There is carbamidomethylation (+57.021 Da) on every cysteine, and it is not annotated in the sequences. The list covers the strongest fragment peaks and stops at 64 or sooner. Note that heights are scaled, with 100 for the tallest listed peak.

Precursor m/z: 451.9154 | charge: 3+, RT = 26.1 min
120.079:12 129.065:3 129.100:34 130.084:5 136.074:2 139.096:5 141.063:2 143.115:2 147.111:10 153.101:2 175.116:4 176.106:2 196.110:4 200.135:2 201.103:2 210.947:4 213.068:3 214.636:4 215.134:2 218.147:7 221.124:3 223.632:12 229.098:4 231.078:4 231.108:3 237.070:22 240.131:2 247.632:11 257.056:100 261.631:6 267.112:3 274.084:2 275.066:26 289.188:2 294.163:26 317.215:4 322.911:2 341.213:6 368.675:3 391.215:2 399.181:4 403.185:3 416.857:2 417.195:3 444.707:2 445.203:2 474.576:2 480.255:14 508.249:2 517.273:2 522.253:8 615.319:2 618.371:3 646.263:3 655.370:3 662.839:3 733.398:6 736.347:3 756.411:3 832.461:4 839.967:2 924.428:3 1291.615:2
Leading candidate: RHPMVDSTIVAK, 99%
Calculated mass: 1352.7235 Da
Mass error: +0.7 ppm
Explained intensity: 31%
Bond coverage: 9 of 11
Order not shown by the fragments: R1-H2, S7-T8
Peak identities:
ion	m/z
y1+	147.111
y2+	218.147
y3+	317.215
y6+	618.371
y7+	733.398
y8+	832.461
b2+	294.163
b3+	391.215
b3++	196.110
b4+	522.253
b4++	261.631
b6+	736.347
b6++	368.675
b8+	924.428
y1-H2O+	129.100
y1-NH3+	130.084
y2-H2O+	200.135
b7-H2O++	403.185
int DSTI	417.195

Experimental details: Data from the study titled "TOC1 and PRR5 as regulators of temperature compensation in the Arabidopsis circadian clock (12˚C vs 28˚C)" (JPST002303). Sample from Arabidopsis thaliana. Cleaved with trypsin. Instrument: Orbitrap Exploris 480 (fragmentation by HCD).